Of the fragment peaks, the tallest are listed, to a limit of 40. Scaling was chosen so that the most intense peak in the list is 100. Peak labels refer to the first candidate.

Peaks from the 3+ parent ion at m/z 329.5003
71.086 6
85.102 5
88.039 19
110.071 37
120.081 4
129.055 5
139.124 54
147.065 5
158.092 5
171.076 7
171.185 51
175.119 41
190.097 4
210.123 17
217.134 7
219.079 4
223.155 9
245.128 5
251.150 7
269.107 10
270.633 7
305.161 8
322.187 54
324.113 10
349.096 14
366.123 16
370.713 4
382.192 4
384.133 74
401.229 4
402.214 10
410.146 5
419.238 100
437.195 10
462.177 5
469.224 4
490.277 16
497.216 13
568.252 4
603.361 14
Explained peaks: a1 = 88.04 | immonium H = 110.07 | immonium F = 120.08 | y1-NH3 = 158.09 | y1 = 175.12 | y3 2+ = 210.12 | internal PF-CO = 217.13 | a2 = 219.08 | internal HI-CO = 223.16 | internal PF = 245.13 | internal HI = 251.15 | internal MH = 269.11 | y2-NH3 = 305.16 | y2 = 322.19 | b3-H2O = 366.12 | y6 2+ = 370.71 | internal MHI = 382.19 | b3 = 384.13 | y3-H2O = 401.23 | y3-NH3 = 402.21 | y3 = 419.24 | a4 = 469.22 | y4 = 490.28 | b4 = 497.22 | b5 = 568.25 | y5 = 603.36
Call: DMHIAPFR
Estimated probability: 0.99
Calculated monoisotopic mass: 985.4804 Da
Precursor mass error: -1.3 ppm
Backbone bonds with an ion: 6 of 7
From protein: Multicopper oxidase (SMACR_03042, A0A8S8ZTW7)
Termini: one end was not made by the enzyme
Stretches of unproven order: D1-M2

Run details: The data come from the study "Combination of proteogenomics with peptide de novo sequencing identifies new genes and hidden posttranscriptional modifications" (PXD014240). Organism of origin: Sordaria macrospora. Sample details: strain: R19027 (wild type); genotype: wild type; genome: PRJNA391581; material: mycelium; time: 7 days; medium: BMM liquid medium; method: trypsin digestion, pH 8. The proteins were cleaved with trypsin.